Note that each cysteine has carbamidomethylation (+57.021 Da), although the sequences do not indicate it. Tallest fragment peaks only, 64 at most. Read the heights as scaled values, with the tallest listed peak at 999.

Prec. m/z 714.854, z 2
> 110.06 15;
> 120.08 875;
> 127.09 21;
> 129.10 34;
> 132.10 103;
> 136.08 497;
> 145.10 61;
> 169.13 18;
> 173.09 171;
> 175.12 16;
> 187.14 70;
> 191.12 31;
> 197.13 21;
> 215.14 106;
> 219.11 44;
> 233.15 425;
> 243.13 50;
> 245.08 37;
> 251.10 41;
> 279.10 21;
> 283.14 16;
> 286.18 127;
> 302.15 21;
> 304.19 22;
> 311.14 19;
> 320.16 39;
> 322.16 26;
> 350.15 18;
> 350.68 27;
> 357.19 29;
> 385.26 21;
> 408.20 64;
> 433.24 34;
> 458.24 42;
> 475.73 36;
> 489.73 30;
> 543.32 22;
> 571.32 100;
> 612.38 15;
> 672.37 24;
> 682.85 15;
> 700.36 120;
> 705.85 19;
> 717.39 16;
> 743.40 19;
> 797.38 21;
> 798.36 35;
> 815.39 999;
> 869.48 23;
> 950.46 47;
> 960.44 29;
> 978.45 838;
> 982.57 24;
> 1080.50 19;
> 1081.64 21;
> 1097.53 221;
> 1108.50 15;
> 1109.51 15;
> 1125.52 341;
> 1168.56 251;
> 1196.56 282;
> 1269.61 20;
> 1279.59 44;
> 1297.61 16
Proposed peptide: RAETLEDYFATL
Conf.: 0.50
Runners-up: RAETIEDYFATL (0.50)
The sequence fits with Ile and with Leu.
Neutral mass: 1427.693 Da
Peak identities, assuming the first: 120.08 is F immonium, 132.10 is y1, 136.08 is Y immonium, 145.10 is internal-AT-28, 173.09 is internal-AT, 191.12 is internal-FA-28, 215.14 is y2-18, 219.11 is internal-FA, 233.15 is y2, 243.13 is internal-LE, 245.08 is internal-ED, 251.10 is internal-DY-28, 279.10 is internal-DY, 283.14 is internal-YF-28, 286.18 is y3-18, 302.15 is internal-FAT-18, 304.19 is y3, 311.14 is internal-YF, 320.16 is internal-FAT, 350.68 is b6^2+, 357.19 is b3, 408.20 is b7^2+, 433.24 is y4-18, 458.24 is b4, 489.73 is b8^2+, 543.32 is a5, 571.32 is b5, 672.37 is a6, 700.36 is b6, 705.85 is parent-18^2+, 797.38 is b7-18, 798.36 is b7-17, 815.39 is b7, 950.46 is a8, 960.44 is b8-18, 978.45 is b8, 1097.53 is a9, 1108.50 is b9-17, 1125.52 is b9, 1168.56 is a10, 1196.56 is b10, 1269.61 is a11, 1279.59 is b11-18, 1297.61 is b11

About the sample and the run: Digested with trypsin. Fragmentation was carried out by HCD, with Orbitrap Exploris 480 as the instrument.